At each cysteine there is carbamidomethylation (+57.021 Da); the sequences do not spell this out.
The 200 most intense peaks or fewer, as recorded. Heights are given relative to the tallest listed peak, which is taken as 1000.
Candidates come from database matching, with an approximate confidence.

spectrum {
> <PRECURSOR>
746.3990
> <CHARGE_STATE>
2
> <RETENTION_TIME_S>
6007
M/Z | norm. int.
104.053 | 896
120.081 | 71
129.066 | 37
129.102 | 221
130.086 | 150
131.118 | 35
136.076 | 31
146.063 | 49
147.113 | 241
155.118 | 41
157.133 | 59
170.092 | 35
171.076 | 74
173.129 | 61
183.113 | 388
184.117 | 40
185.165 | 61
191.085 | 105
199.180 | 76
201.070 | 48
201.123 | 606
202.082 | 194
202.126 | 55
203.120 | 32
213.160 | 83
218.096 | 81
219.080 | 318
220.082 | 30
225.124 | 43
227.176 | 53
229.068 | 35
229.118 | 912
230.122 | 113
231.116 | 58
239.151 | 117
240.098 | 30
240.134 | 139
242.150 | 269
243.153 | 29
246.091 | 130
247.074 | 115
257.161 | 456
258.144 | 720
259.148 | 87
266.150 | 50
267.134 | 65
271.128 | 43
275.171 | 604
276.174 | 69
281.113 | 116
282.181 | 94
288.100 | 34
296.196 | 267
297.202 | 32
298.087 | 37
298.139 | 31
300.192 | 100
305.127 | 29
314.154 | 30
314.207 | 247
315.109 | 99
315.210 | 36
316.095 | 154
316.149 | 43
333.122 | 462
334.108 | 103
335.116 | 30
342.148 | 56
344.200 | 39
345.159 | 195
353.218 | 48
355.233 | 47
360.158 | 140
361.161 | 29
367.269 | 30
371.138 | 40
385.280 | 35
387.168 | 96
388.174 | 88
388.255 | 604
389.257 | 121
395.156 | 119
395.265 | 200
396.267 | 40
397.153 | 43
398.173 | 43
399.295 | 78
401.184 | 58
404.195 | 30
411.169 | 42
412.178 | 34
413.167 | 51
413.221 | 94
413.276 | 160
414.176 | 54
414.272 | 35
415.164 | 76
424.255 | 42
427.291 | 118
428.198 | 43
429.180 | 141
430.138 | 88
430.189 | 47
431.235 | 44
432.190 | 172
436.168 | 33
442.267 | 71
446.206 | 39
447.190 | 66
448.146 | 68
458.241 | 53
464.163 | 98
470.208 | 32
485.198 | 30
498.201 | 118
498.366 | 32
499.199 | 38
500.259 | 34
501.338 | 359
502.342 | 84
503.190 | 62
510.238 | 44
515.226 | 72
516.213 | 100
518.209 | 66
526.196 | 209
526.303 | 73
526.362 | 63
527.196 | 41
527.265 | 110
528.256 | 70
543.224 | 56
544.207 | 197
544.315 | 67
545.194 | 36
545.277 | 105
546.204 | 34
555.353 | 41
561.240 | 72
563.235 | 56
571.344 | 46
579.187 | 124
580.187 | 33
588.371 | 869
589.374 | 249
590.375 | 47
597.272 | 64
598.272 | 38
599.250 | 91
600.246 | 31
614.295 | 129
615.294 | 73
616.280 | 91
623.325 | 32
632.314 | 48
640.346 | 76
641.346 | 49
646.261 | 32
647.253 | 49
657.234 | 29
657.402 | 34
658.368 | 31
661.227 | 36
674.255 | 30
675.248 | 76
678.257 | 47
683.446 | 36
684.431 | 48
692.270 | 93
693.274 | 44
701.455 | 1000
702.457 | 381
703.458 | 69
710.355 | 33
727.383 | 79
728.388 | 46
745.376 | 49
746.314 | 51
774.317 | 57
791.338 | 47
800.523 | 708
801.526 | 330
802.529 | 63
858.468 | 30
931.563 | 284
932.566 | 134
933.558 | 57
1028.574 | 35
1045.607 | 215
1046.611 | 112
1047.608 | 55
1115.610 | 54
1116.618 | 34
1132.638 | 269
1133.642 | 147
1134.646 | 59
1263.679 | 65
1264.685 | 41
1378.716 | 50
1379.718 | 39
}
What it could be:
1) LDMSNMVLSLIQK (prob. 0.99)
Modified residues: none | Elemental formula: C64H114N16O20S2 | Theoretical neutral mass: 1490.7837 Da | Error: -0.2 ppm | Intensity explained: 72% | Bonds covered: 12 of 12 | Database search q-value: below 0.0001 | Protein match: Uncharacterized protein (JEQ12_019975, A0A6P3TAY9) | Taxon: Ovis aries | Order taken from the database: none
Labelled peaks:
- immonium M, 104.053
- y(1)-H2O, 129.102
- y(1)-NH3, 130.086
- y(1), 147.113
- internal-VL-CO, 185.165
- internal-MS-CO, 191.085
- internal-LI-CO, 199.180
- internal-MS-H2O, 201.070
- a(2), 201.123
- internal-SN, 202.082
- a(2) isotope, 202.126
- internal-MV-CO, 203.120
- internal-VL, 213.160
- internal-NM-CO, 218.096
- internal-MS, 219.080
- internal-MS isotope, 220.082
- internal-LI, 227.176
- b(2), 229.118
- b(2) isotope, 230.122
- internal-MV, 231.116
- internal-IQ, 242.150
- internal-IQ isotope, 243.153
- internal-NM, 246.091
- internal-DM, 247.074
- y(2)-H2O, 257.161
- y(2)-NH3, 258.144
- y(2)-NH3 isotope, 259.148
- y(2), 275.171
- y(2) isotope, 276.174
- internal-VLS-H2O, 282.181
- internal-LSL-H2O, 296.196
- internal-LSL-H2O isotope, 297.202
- internal-VLS, 300.192
- internal-LSL, 314.207
- internal-MSN-H2O, 315.109
- internal-LSL isotope, 315.210
- internal-DMS-H2O, 316.095
- internal-MSN, 333.122
- internal-DMS, 334.108
- b(3)-H2O, 342.148
- internal-MVL, 344.200
- internal-NMV, 345.159
- internal-LIQ, 355.233
- b(3), 360.158
- b(3) isotope, 361.161
- y(3), 388.255
- y(3) isotope, 389.257
- internal-VLSL, 413.276
- internal-LSLI, 427.291
- b(4)-H2O, 429.180
- internal-MVLS, 431.235
- internal-SNMV, 432.190
- internal-SLIQ, 442.267
- b(4), 447.190
- internal-DMSN, 448.146
- internal-NMVL, 458.241
- internal-MSNM, 464.163
- y(4), 501.338
- y(4) isotope, 502.342
- b(5)-H2O, 543.224
- b(5)-NH3, 544.207
- y(5)-NH3, 571.344
- y(5), 588.371
- y(5) isotope, 589.374
- y(5) 2nd isotope, 590.375
- b(6)-NH3, 675.248
- y(6)-H2O, 683.446
- y(6)-NH3, 684.431
- b(6), 692.270
- b(6) isotope, 693.274
- y(6), 701.455
- y(6) isotope, 702.457
- y(6) 2nd isotope, 703.458
- b(7)-NH3, 774.317
- b(7), 791.338
- y(7), 800.523
- y(7) isotope, 801.526
- y(7) 2nd isotope, 802.529
- y(8), 931.563
- y(8) isotope, 932.566
- y(9)-NH3, 1028.574
- y(9), 1045.607
- y(9) isotope, 1046.611
- y(9) 2nd isotope, 1047.608
- y(10)-NH3, 1115.610
- y(10)-NH3 isotope, 1116.618
- y(10), 1132.638
- y(10) isotope, 1133.642
- y(10) 2nd isotope, 1134.646
- y(11), 1263.679
- y(11) isotope, 1264.685
- y(12), 1378.716
- y(12) isotope, 1379.718

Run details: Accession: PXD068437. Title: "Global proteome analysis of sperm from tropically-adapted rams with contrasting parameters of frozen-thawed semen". The biological material was derived from Ovis aries. Label-free shotgun proteomics of sperm from tropically adapted hair rams classified as high or low semen freezability based on the loss of post-thaw motility. Each ram contributed two pooled sperm samples, from odd- and even-numbered collection days, each run in technical duplicate. The aim was to find proteins linked to sperm cryotolerance. The sample: strain: hair sheep. Protein digestion was performed with trypsin. Spectra were acquired on Q Exactive Plus.